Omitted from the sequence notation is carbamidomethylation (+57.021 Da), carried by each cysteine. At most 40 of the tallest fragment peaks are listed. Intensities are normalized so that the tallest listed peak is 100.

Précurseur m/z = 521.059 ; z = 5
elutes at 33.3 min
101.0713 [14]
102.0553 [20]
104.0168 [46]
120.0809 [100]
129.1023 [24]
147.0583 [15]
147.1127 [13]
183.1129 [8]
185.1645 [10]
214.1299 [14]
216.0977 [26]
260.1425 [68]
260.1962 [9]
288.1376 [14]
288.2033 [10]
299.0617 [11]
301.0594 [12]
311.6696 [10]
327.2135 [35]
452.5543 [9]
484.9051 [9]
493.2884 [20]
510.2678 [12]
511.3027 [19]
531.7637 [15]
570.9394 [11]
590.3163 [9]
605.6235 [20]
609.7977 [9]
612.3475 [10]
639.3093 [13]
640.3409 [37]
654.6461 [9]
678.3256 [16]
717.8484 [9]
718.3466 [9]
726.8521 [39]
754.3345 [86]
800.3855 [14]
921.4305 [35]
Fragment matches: 101.0713 [immonium Q], 102.0553 [immonium E], 120.0809 [immonium F], 129.1023 [y1-H2O], 147.1127 [y1], 214.1299 [b2], 216.0977 [SQ internal], 311.6696 [b6-H2O++], 327.2135 [b3], 452.5543 [y12+++], 484.9051 [y13+++], 493.2884 [b5-H2O], 511.3027 [b5], 605.6235 [y16+++], 609.7977 [y11++], 612.3475 [a6], 640.3409 [b6], 654.6461 [y17+++], 678.3256 [y12++], 717.8484 [y13-H2O++], 718.3466 [y13-H2O++ M+1], 726.8521 [y13++], 800.3855 [y14++]
Proposed sequence: GRLPSEFSQFPHGQKGQHYSGQ(deam)K [30%] or GRLPSEFSQFPHGQKGQ(deam)HYSGQK [30%] or GRLPSEFSQFPHGQ(deam)KGQHYSGQK [25%]

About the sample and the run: The sample was sourced from Homo sapiens. Experimental condition: material: ejaculated spermatozoa. Digestion was done with trypsin. Ions fragmented via HCD.